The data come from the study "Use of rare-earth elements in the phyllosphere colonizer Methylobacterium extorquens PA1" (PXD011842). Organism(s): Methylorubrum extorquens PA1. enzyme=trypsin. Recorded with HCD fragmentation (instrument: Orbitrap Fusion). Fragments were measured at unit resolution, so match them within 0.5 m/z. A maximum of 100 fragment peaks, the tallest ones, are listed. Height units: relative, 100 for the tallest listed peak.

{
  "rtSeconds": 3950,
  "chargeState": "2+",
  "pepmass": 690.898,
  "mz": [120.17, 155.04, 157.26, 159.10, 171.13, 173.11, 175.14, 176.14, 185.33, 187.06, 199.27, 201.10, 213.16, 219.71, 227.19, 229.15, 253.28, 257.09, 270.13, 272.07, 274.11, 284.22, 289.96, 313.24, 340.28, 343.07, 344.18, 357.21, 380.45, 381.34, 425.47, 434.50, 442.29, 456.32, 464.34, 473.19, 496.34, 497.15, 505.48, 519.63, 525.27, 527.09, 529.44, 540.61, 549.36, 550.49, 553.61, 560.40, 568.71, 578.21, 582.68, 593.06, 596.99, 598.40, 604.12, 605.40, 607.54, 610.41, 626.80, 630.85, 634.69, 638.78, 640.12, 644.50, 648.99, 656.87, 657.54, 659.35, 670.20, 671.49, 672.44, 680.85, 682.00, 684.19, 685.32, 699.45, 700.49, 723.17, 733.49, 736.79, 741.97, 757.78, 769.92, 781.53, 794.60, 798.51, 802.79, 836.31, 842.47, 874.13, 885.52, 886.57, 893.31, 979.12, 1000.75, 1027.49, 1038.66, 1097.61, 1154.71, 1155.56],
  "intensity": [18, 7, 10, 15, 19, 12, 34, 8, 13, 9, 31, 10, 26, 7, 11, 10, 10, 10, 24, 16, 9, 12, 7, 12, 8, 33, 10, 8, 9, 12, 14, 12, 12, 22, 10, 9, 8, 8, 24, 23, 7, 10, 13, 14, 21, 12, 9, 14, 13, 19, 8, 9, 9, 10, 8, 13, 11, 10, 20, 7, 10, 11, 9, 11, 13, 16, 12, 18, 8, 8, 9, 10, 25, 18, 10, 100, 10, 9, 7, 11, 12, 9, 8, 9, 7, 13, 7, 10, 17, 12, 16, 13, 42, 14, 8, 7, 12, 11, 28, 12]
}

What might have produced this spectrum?
#1 LIGPDSVGLSVPAR (prob. 0.99)

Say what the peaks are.
  175.14 y1
  199.27 a2
  227.19 b2
  229.15 y2-NH3
  284.22 b3
  343.07 y3
  381.34 b4
  442.29 y4
  496.34 b5
  529.44 y5
  682.00 precursor-H2O 2+
  699.45 y7
  700.49 y7 isotope
  798.51 y8
  885.52 y9
  1000.75 y10
  1038.66 b11
  1097.61 y11
  1154.71 y12
  1155.56 y12 isotope

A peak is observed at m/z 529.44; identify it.
Identity of m/z 529.44: y5 - the last 5 residues (SVPAR), charge 1+.

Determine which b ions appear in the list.
b2, b3, b4, b5 and b11.

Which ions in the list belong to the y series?
y1, y3, y4, y5, y7, y8, y9, y10, y11 and y12.